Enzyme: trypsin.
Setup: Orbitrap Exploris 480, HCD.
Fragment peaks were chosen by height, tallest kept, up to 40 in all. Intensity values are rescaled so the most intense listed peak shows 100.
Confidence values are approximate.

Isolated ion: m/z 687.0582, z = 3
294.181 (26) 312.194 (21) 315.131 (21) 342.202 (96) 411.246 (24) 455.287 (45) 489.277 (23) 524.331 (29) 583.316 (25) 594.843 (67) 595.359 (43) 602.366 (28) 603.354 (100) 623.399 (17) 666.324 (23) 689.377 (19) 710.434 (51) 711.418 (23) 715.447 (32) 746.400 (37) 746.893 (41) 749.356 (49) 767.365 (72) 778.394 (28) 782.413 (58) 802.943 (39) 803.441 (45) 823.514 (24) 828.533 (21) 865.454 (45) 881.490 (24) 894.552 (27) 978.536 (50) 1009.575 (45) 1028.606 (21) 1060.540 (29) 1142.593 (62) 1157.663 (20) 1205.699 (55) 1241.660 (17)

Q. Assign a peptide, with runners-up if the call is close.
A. LDILINGDPVDALSVIVHR
Confidence: high

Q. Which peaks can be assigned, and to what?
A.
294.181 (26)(n/a) 312.194 (21)(n/a) 315.131 (21)(n/a) 342.202 (96)(b3+) 411.246 (24)(y3+) 455.287 (45)(b4+) 489.277 (23)(n/a) 524.331 (29)(y4+) 583.316 (25)(n/a) 594.843 (67)(y11-NH3++) 595.359 (43)(n/a) 602.366 (28)(n/a) 603.354 (100)(y11++) 623.399 (17)(y5+) 666.324 (23)(n/a) 689.377 (19)(y13++) 710.434 (51)(y6+) 711.418 (23)(n/a) 715.447 (32)(n/a) 746.400 (37)(y14++) 746.893 (41)(n/a) 749.356 (49)(n/a) 767.365 (72)(n/a) 778.394 (28)(n/a) 782.413 (58)(n/a) 802.943 (39)(y15++) 803.441 (45)(y15++ iso1) 823.514 (24)(y7+) 828.533 (21)(n/a) 865.454 (45)(n/a) 881.490 (24)(n/a) 894.552 (27)(y8+) 978.536 (50)(n/a) 1009.575 (45)(y9+) 1028.606 (21)(n/a) 1060.540 (29)(n/a) 1142.593 (62)(n/a) 1157.663 (20)(n/a) 1205.699 (55)(y11+) 1241.660 (17)(n/a)
Probably mixed in: THLQDATPLTLGQEVGGFVAQLDHAK (4+), giving y5+ = 583.316, b6+ = 666.324, b7+ = 767.365, y7+ = 782.413, y8+ = 881.490, y11+ = 1142.593, y12+ = 1241.660